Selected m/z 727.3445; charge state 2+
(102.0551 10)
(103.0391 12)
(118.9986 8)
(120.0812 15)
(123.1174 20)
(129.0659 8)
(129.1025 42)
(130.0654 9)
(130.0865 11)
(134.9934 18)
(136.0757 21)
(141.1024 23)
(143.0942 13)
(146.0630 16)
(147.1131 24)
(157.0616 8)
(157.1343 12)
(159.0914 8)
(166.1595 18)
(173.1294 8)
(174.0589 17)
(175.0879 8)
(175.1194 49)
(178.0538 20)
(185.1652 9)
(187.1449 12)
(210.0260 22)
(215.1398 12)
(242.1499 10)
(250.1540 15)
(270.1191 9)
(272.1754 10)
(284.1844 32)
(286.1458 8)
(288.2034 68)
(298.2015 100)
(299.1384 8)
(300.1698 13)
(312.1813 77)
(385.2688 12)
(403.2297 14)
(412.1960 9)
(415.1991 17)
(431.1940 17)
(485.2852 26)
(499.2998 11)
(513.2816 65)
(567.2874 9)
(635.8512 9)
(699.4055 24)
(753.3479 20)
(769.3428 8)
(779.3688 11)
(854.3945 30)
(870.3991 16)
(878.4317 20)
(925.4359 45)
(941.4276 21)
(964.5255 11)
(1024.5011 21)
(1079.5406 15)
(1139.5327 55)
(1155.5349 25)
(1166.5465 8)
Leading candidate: [Acetyl]-MNSDTNAFKDIR (fairly high)
PTMs: acetylation on the N-terminus
Precursor mass error: +5.3 ppm
Intensity explained: 16%
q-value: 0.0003
Species: Saccharomyces cerevisiae
Neutral mass: 1452.674 Da
Residues whose order the peaks leave open: N2-S3, T5-K9
Fragment assignments: 120.08 = immonium F, 146.06 = a1, 174.06 = b1, 175.12 = y1, 288.20 = y2, 403.23 = y3, 964.53 = y8, 1079.54 = y9

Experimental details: Species in the dataset: Chlamydomonas reinhardtii and Saccharomyces cerevisiae. Proteolysis: trypsin. Spectra were acquired on Q Exactive HF. Fragments with a clear isotope pattern were recalculated as singly charged ions.